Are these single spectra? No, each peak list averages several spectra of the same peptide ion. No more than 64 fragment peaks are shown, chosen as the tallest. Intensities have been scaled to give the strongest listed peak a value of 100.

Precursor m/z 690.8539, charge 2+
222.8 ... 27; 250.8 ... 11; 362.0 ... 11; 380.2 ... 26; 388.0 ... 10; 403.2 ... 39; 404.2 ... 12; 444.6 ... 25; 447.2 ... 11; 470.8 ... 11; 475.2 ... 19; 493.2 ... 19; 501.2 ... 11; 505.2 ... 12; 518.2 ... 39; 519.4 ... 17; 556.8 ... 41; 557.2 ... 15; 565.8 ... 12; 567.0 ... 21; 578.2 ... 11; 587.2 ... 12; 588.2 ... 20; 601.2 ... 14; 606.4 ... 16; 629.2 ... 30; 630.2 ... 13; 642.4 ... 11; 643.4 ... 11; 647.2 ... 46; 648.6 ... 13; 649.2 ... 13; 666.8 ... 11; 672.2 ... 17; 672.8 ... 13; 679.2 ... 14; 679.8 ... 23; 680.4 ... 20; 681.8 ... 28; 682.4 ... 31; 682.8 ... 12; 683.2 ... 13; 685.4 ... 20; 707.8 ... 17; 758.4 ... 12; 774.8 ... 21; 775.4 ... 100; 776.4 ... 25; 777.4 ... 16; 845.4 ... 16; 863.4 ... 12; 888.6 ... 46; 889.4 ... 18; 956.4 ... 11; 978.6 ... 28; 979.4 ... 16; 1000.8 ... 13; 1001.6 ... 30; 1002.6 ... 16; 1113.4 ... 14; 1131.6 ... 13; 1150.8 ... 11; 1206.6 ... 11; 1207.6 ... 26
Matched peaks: 403.2 is y(3), 518.2 is y(4), 647.2 is y(5), 775.4 is y(6), 888.6 is y(7), 1001.6 is y(8), 565.8 is y(9)++, 380.2 is b(3), 493.2 is b(4), 606.4 is b(5), 863.4 is b(7), 978.6 is b(8), 1206.6 is b(10), 758.4 is y(6)-NH3, 556.8 is y(9)-H2O++, 475.2 is b(4)-H2O, 845.4 is b(7)-H2O, 501.2 is y(4)-NH3 or y(8)++, 681.8 is parent-H2O++, 404.2 is y(3) 13C, 776.4 is y(6) 13C, 889.4 is y(7) 13C, 979.4 is b(8) 13C, 1002.6 is y(8) 13C
Possible identities: {"SYELLKEDLDR": "confident"}
Chemical formula: C60H97N15O22; Monoisotopic mass: 1379.6933 Da; Share of listed intensity explained: 50%; Order not fixed by the main ion series: S1-Y2, L9-D10

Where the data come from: The biological source of the sample is Danio rerio. The technique used to fragment the peptides was CID. Fragment m/z values are accurate only to about 0.5.